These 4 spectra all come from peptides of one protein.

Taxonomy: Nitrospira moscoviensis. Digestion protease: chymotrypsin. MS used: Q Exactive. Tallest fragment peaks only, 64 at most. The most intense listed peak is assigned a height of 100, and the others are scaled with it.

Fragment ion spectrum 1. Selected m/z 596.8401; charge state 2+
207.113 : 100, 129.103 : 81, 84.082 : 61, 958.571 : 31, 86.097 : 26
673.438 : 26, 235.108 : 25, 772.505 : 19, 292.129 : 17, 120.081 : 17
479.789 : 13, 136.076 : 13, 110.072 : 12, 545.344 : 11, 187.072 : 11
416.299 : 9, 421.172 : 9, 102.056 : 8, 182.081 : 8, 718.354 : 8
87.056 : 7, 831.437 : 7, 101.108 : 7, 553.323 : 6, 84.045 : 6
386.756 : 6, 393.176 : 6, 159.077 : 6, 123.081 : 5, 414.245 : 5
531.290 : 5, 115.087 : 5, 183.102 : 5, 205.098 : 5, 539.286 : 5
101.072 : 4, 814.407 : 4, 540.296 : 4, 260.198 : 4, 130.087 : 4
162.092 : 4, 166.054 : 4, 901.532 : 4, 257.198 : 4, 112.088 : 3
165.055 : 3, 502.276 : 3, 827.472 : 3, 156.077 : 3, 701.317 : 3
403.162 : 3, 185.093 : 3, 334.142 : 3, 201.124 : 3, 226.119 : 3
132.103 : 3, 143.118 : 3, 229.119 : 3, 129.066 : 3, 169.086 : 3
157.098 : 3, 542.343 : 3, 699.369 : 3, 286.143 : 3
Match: SFGEVKERKL (99%)
Peak annotations: {"84.045": "imm. E-H2O", "84.082": "imm. K-NH3", "86.097": "imm. L/I", "101.108": "imm. K", "102.056": "imm. E", "112.088": "imm. R-NH3", "120.081": "imm. F", "132.103": "y1", "159.077": "internal GE-CO", "187.072": "internal GE", "201.124": "internal EV-CO", "205.098": "internal FG", "207.113": "a2", "229.119": "internal EV", "235.108": "b2", "260.198": "y2", "286.143": "internal GEV", "292.129": "b3", "334.142": "internal FGE", "386.756": "y6²⁺", "393.176": "a4", "403.162": "b4-H2O", "414.245": "internal KER", "416.299": "y3", "421.172": "b4", "479.789": "y8²⁺", "531.290": "b9²⁺", "542.343": "internal KERK", "545.344": "y4", "553.323": "y9²⁺", "673.438": "y5", "772.505": "y6", "958.571": "y8"}

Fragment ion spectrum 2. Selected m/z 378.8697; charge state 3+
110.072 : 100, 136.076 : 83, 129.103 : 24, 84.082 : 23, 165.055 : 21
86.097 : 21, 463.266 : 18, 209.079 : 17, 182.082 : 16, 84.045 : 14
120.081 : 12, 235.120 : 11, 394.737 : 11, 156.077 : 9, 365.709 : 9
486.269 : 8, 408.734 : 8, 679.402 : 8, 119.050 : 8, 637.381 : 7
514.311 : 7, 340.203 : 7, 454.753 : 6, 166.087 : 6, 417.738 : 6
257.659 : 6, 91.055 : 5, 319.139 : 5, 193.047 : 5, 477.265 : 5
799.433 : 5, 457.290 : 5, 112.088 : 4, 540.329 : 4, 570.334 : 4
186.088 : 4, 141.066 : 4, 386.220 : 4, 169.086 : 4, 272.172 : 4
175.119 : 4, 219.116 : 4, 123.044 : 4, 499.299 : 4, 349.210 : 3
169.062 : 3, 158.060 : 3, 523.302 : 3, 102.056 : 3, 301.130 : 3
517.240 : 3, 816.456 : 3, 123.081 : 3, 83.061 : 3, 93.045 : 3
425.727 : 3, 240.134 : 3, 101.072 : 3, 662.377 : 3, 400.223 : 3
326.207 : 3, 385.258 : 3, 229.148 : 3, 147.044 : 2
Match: (-17.03)-QGVVRRHHY (98%)
Peak annotations: {"84.045": "a1", "101.072": "imm. Q", "110.072": "imm. H", "112.088": "imm. R-NH3", "136.076": "imm. Y", "141.066": "a2", "169.062": "b2", "182.082": "y1", "240.134": "a3", "301.130": "y2-H2O", "319.139": "y2", "340.203": "b6²⁺", "400.223": "b7-NH3²⁺", "408.734": "b7²⁺", "425.727": "y6-NH3²⁺", "477.265": "b8²⁺", "523.302": "b5", "662.377": "b6-NH3", "679.402": "b6", "799.433": "b7-NH3", "816.456": "b7"}

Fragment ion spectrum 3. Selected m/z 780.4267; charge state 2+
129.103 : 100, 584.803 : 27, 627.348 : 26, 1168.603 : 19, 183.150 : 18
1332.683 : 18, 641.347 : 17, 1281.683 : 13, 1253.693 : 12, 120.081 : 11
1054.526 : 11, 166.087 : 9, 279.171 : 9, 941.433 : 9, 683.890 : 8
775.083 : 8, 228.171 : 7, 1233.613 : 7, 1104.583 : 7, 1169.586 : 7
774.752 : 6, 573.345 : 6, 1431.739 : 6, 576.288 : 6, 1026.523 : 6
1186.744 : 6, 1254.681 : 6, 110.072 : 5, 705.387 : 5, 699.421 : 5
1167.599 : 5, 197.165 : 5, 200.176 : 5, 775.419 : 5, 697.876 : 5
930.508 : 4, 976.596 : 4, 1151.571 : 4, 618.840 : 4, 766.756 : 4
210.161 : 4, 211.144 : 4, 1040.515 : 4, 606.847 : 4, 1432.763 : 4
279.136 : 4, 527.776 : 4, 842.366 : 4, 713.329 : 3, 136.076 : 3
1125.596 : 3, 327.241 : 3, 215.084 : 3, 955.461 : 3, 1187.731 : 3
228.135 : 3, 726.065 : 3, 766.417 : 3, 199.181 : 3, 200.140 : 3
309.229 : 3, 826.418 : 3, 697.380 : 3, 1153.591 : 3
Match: KVVESRPEENLLF (99%)
Peak annotations: {"120.081": "imm. F", "166.087": "y1", "200.176": "a2", "210.161": "b2-H2O", "211.144": "b2-NH3", "228.171": "b2", "279.171": "y2", "309.229": "b3-H2O", "327.241": "b3", "527.776": "b9²⁺", "576.288": "b10-NH3²⁺", "584.803": "b10²⁺", "641.347": "b11²⁺", "697.876": "b12²⁺", "699.421": "b6", "1104.583": "y9", "1151.571": "b10-NH3", "1168.603": "b10", "1233.613": "y10", "1253.693": "a11", "1281.683": "b11", "1332.683": "y11", "1431.739": "y12"}

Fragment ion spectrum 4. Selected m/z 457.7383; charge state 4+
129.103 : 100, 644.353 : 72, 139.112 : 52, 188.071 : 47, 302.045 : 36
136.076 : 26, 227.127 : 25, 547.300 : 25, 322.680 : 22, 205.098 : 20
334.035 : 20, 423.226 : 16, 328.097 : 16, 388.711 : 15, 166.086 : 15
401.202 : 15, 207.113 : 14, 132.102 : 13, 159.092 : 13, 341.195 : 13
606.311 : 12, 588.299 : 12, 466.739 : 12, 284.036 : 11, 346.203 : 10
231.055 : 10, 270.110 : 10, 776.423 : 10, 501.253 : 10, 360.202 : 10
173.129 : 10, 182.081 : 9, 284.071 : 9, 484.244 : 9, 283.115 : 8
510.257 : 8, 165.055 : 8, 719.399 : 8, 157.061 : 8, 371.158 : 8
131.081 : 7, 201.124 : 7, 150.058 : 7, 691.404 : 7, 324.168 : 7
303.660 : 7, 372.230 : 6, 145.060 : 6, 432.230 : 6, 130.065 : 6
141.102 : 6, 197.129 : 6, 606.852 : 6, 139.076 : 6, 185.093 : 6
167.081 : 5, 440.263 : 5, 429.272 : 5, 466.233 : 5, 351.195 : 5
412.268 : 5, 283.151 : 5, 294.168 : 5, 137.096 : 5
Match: HRAPGSIGSSSFPSRVW (99%)
Peak annotations: {"139.076": "b2-NH3²⁺", "159.092": "imm. W", "205.098": "y1", "294.168": "b2", "303.660": "b6²⁺", "322.680": "y5²⁺", "341.195": "internal PSR", "351.195": "b7-H2O²⁺", "360.202": "b7²⁺", "388.711": "b8²⁺", "423.226": "b9-H2O²⁺", "432.230": "b9²⁺", "440.263": "internal PSRV", "466.739": "b10-H2O²⁺", "510.257": "b11-H2O²⁺", "547.300": "y4", "588.299": "b6-H2O", "606.311": "b6", "644.353": "y5", "691.404": "a7", "719.399": "b7", "776.423": "b8"}

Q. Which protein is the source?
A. Large ribosomal subunit protein uL3 (rplC, A0A0K2G9U3).

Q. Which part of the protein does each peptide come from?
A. SFGEVKERKL (51-60), QGVVRRHHY (117-125), HRAPGSIGSSSFPSRVW (137-153), KVVESRPEENLLF (173-185).

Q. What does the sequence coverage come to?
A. Sequence coverage: 49/206 residues, 24%.